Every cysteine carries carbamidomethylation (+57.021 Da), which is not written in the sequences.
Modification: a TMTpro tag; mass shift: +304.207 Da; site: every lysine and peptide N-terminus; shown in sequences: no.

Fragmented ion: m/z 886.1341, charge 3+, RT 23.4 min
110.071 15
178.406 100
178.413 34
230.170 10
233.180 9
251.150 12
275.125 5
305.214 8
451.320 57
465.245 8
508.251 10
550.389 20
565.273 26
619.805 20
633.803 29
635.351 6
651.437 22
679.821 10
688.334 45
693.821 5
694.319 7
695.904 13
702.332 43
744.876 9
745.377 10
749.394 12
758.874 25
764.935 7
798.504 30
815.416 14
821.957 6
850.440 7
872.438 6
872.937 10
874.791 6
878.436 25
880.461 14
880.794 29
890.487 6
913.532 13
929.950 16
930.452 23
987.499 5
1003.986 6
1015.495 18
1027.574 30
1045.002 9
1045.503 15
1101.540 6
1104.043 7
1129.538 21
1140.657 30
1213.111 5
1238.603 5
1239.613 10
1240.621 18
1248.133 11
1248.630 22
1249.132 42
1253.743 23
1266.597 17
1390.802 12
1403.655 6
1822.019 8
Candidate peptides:
1. CGLNEHNHHLINDFTVK | firm, 99%
Formula: C104[13C]14H184N30[15N]4O33S; Precursor error: -1.2 ppm; Share of listed intensity explained: 64%; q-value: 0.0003; Protein's organism: Homo sapiens; Stretches of unproven order: G2-L3
Peak identities: 110.071 imm. H, 251.150 internal HL, 275.125 internal HH, 305.214 whole tag, 451.320 y1, 465.245 b1, 508.251 b6++, 550.389 y2, 565.273 b7++, 633.803 b8++, 635.351 b3, 651.437 y3, 693.821 b9-NH3++, 694.319 b9-NH3++ isotope, 695.904 y9++, 702.332 b9++, 749.394 b4, 758.874 b10++, 798.504 y4, 815.416 b11++, 850.440 a5, 872.438 b12++, 872.937 b12++ isotope, 878.436 b5, 880.461 p-NH3+++, 880.794 p-NH3+++ isotope, 913.532 y5, 929.950 b13++, 930.452 b13++ isotope, 987.499 a6, 1015.495 b6, 1027.574 y6, 1045.002 b15-H2O++, 1045.503 b15-NH3++, 1101.540 a7, 1129.538 b7, 1140.657 y7, 1238.603 a8, 1253.743 y8, 1266.597 b8, 1390.802 y9, 1403.655 b9

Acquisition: The sample originates from Homo sapiens. Experimental condition: strain: HCT116; material: cell lysate; extract: soluble fraction after 48-58 °C heat gradient; multiplexed treatments: water control, O-acetyl-ADP-ribose, ADP-ribose, nicotinamide, NAD, AMP (1 mM each). Proteins were proteolysed with trypsin. Instrument: Orbitrap Fusion Lumos; fragmentation: HCD.